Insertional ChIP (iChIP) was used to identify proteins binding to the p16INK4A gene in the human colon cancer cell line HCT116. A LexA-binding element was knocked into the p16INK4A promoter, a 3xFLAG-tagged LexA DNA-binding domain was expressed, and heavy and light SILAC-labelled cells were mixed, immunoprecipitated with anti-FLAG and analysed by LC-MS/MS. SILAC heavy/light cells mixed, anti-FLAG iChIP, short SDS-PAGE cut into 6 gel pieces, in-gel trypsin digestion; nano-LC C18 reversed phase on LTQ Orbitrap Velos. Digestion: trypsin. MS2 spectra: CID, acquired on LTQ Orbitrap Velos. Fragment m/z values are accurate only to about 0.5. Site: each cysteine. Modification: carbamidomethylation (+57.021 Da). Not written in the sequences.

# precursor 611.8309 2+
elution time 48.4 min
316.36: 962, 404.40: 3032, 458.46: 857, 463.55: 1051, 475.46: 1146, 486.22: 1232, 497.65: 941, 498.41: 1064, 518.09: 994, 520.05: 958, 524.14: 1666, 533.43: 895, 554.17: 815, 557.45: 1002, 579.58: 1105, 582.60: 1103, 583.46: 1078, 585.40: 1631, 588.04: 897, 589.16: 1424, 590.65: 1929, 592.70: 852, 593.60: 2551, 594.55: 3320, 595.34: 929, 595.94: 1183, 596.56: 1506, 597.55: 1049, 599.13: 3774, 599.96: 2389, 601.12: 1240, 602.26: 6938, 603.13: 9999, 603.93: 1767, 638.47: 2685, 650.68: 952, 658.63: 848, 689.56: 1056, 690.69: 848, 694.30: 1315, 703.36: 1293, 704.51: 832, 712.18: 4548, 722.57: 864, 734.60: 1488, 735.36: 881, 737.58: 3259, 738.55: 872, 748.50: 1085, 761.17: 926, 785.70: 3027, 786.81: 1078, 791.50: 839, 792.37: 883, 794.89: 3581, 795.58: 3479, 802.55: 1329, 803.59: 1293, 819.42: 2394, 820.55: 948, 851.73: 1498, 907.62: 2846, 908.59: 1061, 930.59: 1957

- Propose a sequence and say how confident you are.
  WEGLVYAPPGK[Label:13C(6)]
ID confidence: confident

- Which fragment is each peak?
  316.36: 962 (b2), 404.40: 3032 (y4), 458.46: 857 (n/a), 463.55: 1051 (n/a), 475.46: 1146 (y5), 486.22: 1232 (b4), 497.65: 941 (n/a), 498.41: 1064 (n/a), 518.09: 994 (n/a), 520.05: 958 (n/a), 524.14: 1666 (n/a), 533.43: 895 (n/a), 554.17: 815 (n/a), 557.45: 1002 (n/a), 579.58: 1105 (n/a), 582.60: 1103 (n/a), 583.46: 1078 (n/a), 585.40: 1631 (b5), 588.04: 897 (n/a), 589.16: 1424 (n/a), 590.65: 1929 (n/a), 592.70: 852 (n/a), 593.60: 2551 (n/a), 594.55: 3320 (n/a), 595.34: 929 (n/a), 595.94: 1183 (n/a), 596.56: 1506 (n/a), 597.55: 1049 (n/a), 599.13: 3774 (n/a), 599.96: 2389 (n/a), 601.12: 1240 (n/a), 602.26: 6938 (n/a), 603.13: 9999 (precursor-H2O++), 603.93: 1767 (n/a), 638.47: 2685 (y6), 650.68: 952 (n/a), 658.63: 848 (n/a), 689.56: 1056 (n/a), 690.69: 848 (n/a), 694.30: 1315 (n/a), 703.36: 1293 (n/a), 704.51: 832 (n/a), 712.18: 4548 (n/a), 722.57: 864 (n/a), 734.60: 1488 (n/a), 735.36: 881 (n/a), 737.58: 3259 (y7), 738.55: 872 (y7 isotope), 748.50: 1085 (b6), 761.17: 926 (n/a), 785.70: 3027 (n/a), 786.81: 1078 (n/a), 791.50: 839 (n/a), 792.37: 883 (n/a), 794.89: 3581 (n/a), 795.58: 3479 (n/a), 802.55: 1329 (n/a), 803.59: 1293 (n/a), 819.42: 2394 (b7), 820.55: 948 (b7 isotope), 851.73: 1498 (n/a), 907.62: 2846 (y9), 908.59: 1061 (y9 isotope), 930.59: 1957 (n/a)

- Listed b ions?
  b2, b4, b5, b6 and b7.

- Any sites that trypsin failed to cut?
  No missed sites.

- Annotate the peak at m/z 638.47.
  At m/z 638.47 the ion is y6, which denotes the last 6 residues (YAPPGK), charge 1+.